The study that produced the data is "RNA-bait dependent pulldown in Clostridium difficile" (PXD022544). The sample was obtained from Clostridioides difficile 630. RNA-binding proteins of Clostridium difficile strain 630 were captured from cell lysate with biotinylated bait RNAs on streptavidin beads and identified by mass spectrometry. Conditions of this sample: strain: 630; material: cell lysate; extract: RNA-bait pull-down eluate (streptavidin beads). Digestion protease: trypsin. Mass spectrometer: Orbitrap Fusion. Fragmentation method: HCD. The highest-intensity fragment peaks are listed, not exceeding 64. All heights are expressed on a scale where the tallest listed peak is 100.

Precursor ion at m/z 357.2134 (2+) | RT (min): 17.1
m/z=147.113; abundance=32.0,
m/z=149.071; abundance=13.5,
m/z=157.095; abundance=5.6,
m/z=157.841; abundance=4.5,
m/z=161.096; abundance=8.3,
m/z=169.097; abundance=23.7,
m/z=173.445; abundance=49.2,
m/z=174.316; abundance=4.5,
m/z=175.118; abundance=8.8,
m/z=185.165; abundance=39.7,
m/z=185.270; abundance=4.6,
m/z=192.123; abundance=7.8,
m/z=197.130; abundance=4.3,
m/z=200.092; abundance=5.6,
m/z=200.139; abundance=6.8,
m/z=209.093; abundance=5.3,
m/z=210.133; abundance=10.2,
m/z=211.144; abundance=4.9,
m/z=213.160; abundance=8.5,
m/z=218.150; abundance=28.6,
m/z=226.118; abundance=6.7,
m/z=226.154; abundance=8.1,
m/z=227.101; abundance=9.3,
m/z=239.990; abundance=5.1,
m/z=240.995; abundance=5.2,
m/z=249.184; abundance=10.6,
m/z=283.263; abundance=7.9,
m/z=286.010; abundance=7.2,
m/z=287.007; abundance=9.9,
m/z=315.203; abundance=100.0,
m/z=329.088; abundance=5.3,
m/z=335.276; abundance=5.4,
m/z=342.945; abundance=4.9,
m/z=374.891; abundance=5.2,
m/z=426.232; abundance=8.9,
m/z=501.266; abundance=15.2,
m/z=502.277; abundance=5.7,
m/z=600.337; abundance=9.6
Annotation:
- y1, 147.113
- y2, 218.150
- y3, 315.203
- y5, 501.266
- y6, 600.337
- b2, 213.160
- y2-H2O, 200.139
- y4-H2O, 426.232
- a2, 185.165
- VG internal, 157.095
- PA internal, 169.097
- EP-H2O internal, 209.093
- EP internal, 227.101
Candidate sequences:
  IVGEPAK [strong]
Calculated monoisotopic mass: 712.4119 Da; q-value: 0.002; Species: Clostridioides difficile; Measured neutral mass: 712.412 Da; Stretches of unproven order: G3-E4